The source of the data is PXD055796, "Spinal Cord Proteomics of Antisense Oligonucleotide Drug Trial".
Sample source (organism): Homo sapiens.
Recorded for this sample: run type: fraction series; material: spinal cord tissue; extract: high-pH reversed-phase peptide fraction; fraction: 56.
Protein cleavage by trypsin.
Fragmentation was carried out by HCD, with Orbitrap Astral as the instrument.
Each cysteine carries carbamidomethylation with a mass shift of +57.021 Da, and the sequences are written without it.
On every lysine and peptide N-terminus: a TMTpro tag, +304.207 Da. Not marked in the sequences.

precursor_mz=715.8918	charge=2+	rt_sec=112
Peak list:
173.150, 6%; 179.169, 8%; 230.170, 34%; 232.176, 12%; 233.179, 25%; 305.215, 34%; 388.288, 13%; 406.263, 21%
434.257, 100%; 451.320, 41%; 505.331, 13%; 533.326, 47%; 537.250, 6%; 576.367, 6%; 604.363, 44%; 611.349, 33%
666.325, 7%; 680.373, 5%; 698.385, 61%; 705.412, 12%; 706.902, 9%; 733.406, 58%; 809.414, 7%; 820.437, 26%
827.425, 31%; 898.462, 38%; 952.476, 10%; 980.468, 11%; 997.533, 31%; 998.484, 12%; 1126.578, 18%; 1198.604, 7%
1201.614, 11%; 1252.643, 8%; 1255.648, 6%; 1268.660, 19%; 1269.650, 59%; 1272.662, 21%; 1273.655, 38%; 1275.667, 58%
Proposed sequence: EVAESCK [firm, 99%]
Formula: C48[13C]14H105N11[15N]4O20S
Error: -2.9 ppm
Matched intensity: 63%
Backbone bonds with an ion: 6 of 6
From protein: Isocitrate dehydrogenase [NAD] subunit alpha, mitochondrial (IDH3A, P50213)
Location: 217-223
Protein's organism: Homo sapiens
Observed mass: 1429.769 Da
Residues the ladder does not order: none
Ions assigned: y1 451.320; y2 611.349; y3 698.385; y4 827.425; y5 898.462; y6 997.533; b1 434.257; b2 533.326; b3 604.363; b4 733.406; b5 820.437; b6 980.468; y3-H2O 680.373; y4-H2O 809.414; a1 406.263; a2 505.331; a3 576.367; a4 705.412; a6 952.476; intact tag 305.215